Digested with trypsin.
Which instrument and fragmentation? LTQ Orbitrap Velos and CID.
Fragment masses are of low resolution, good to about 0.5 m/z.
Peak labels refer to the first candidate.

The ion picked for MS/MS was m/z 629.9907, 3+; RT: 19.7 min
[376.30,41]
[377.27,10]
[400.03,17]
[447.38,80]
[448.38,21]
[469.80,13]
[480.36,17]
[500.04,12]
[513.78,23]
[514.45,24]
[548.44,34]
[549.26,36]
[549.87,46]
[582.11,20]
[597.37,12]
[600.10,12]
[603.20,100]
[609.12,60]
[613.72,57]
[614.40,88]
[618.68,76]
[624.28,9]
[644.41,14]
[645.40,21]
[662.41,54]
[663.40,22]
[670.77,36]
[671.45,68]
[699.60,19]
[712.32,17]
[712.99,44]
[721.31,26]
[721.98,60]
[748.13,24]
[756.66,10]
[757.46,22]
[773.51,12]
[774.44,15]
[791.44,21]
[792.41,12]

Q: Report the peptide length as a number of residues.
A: It contains 12 residues.

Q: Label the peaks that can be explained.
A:
* 376.30 = y1 +K[TMT6plex]
* 447.38 = y2 +A
* 548.44 = y3 +T
* 662.41 = y4 +N
* 791.44 = y5 +E
* 603.20 = y8++ +NC[Nethylmaleimide]A
* 480.36 = b2 +[TMT6plex]-IH
* 513.78 = b6++
* 549.26 = b7++ +A
* 613.72 = b8++ +E
* 670.77 = b9++ +N
* 721.31 = b10++ +T
* 644.41 = y4-H2O
* 645.40 = y4-NH3
* 774.44 = y5-NH3
* 712.32 = b10-H2O++
* 773.51 = y11++ or y5-H2O
* 624.28 = parent-H2O+++
* 377.27 = y1 13C
* 448.38 = y2 13C
* 663.40 = y4 13C
* 792.41 = y5 13C

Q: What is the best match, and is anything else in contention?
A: [TMT6plex]-IHM[Oxidation]GNC[Nethylmaleimide]AENTAK[TMT6plex]
Match confidence: 99%

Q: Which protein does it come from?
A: Acetyl-CoA acetyltransferase, mitochondrial (Acat1, Q8QZT1), residues 188 to 199.

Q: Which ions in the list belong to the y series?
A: y1, y2, y3, y4, y5 and y8.

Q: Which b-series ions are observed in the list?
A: b2, b6, b7, b8, b9 and b10.